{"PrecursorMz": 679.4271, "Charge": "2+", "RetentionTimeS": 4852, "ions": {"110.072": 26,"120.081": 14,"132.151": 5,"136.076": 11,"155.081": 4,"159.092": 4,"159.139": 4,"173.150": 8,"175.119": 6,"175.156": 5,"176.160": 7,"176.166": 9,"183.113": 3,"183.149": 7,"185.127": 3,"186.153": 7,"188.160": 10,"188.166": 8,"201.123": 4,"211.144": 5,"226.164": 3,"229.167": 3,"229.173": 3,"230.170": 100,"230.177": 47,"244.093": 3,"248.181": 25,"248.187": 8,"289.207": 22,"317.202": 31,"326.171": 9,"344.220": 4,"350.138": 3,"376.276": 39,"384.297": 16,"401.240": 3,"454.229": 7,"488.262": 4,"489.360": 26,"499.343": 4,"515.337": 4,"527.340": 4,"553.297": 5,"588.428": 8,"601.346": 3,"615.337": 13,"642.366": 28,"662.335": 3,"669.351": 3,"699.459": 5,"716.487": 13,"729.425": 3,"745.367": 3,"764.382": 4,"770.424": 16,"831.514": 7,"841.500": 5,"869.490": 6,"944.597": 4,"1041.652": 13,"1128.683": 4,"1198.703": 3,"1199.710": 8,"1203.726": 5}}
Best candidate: [TMT6plex]-SPLDQVLK[TMT6plex], 99%
Modified residues: a TMT 6/10/11-plex tag on the N-terminus and a TMT 6/10/11-plex tag on K8
Molecular formula: C56[13C]8H110N12[15N]2O17
Mass error: +1.0 ppm
Bond coverage: 7 of 7
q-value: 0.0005
Species: Homo sapiens
Neutral mass: 1356.840 Da
Marked peaks:
230.17,tag ion
376.28,y1
317.20,b1
642.37,b4
489.36,y2
289.21,a1
770.42,b5
1041.65,y7
716.49,y4
326.17,PLD internal
588.43,y3
454.23,PLDQ internal
831.51,y5
869.49,b6
699.46,y4-NH3
841.50,a6
553.30,PLDQV internal
944.60,y6
527.34,b3
499.34,a3

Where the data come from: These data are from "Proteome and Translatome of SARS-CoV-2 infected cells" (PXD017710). Taxonomy: Homo sapiens. The digestion used trypsin. Run on Q Exactive HF, fragmented with HCD.